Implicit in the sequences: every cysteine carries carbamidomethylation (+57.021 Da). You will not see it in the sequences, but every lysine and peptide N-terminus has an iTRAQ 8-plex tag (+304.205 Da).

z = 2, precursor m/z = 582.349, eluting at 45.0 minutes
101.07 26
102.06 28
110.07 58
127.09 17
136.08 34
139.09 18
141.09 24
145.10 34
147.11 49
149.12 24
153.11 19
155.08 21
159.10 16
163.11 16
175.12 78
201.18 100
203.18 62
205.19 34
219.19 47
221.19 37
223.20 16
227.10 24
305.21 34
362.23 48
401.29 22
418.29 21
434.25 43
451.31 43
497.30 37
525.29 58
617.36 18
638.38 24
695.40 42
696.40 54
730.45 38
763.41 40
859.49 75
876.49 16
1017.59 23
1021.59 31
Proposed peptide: EISELLR [0.95]
Mods: only the fixed ones; Molecular formula: C44[13C]7H90N13[15N]O16; Calculated monoisotopic mass: 1162.6864 Da; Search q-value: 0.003; Source protein: EPM2A interacting protein 1 (EPM2AIP1, A0A452DST6); Protein's organism: Capra hircus; Observed mass: 1162.683 Da; Residues whose order the peaks leave open: S3-E4
Annotated peaks: 175.12 [y1]; 401.29 [y3]; 617.36 [y5]; 730.45 [y6]; 434.25 [b1]; 763.41 [b4]; 876.49 [b5]; 102.06 [imm. E]

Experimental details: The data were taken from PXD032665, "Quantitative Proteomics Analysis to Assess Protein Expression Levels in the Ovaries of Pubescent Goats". In terms of species, the sample is from Capra hircus. Conditions of this sample: strain: Anhui white goat; material: ovary; itraq mix: prepubertal and pubertal ovaries. Enzyme: trypsin. Tandem mass spectra were obtained on Q Exactive HF.